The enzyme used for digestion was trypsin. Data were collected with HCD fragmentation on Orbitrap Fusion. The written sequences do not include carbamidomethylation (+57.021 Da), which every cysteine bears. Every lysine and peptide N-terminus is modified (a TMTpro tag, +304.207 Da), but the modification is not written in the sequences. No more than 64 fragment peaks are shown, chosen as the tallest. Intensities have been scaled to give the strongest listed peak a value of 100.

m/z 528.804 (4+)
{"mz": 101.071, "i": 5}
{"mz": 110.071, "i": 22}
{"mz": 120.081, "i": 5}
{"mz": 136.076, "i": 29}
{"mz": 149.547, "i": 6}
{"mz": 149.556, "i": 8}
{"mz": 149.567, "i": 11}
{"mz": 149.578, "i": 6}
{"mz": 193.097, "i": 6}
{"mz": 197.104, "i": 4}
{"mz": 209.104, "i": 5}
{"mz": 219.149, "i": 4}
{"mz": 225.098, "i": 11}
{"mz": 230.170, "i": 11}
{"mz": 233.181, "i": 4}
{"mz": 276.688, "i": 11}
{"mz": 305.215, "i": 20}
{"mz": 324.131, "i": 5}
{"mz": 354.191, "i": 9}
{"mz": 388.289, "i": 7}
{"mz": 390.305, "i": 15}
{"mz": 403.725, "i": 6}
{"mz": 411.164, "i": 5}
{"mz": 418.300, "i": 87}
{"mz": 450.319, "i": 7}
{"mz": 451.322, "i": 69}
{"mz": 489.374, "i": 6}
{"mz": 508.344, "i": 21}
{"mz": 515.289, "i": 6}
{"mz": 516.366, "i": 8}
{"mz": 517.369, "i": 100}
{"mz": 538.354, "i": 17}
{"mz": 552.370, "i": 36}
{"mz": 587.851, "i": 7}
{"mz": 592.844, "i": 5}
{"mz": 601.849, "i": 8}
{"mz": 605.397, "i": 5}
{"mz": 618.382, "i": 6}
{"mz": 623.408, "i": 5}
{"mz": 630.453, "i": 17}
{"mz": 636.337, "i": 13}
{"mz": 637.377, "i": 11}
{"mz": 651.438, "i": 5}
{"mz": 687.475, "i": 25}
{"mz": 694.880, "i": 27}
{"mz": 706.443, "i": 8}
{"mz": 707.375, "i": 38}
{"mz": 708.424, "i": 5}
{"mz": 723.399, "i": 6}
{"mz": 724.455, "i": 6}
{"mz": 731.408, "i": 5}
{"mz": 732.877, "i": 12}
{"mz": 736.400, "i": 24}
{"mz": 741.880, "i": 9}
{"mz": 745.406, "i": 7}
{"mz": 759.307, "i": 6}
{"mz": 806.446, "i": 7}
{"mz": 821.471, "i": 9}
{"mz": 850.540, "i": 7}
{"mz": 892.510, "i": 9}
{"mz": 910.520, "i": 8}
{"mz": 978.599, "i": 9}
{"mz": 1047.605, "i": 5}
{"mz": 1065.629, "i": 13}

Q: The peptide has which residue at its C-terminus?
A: Lysine, symbol K.

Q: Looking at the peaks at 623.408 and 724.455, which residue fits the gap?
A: They sit 101.047 apart, and that matches threonine (T) (residue mass 101.048).

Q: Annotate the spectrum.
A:
517.369	b_2
418.300	b_1
451.322	y_1
552.370	y_2
136.076	Y immonium
694.880	b_10 2+
687.475	b_4
736.400	b_11-H2O 2+
110.071	H immonium
305.215	intact tag
630.453	b_3
390.305	a_1
1065.629	b_7
732.877	y_11-H2O 2+
276.688	y_2 2+
225.098	int. SH
978.599	b_6
892.510	y_6-H2O
821.471	y_5-H2O
741.880	y_11 2+
706.443	y_4-H2O
910.520	y_6
601.849	b_8 2+
850.540	b_5
745.406	b_11 2+
515.289	y_7-H2O 2+
489.374	a_2
724.455	y_4
623.408	y_3
101.071	Q immonium
605.397	y_3-H2O
209.104	int. HA
592.844	b_8-H2O 2+
324.131	int. HAD
411.164	int. SHAD
197.104	int. SH-CO

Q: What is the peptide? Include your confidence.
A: IVIGYQSHADTATK [99%]

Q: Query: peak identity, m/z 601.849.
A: m/z 601.849, ion b_8 2+, the first 8 residues (IVIGYQSH), charge 2+.

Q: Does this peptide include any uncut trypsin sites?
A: Zero.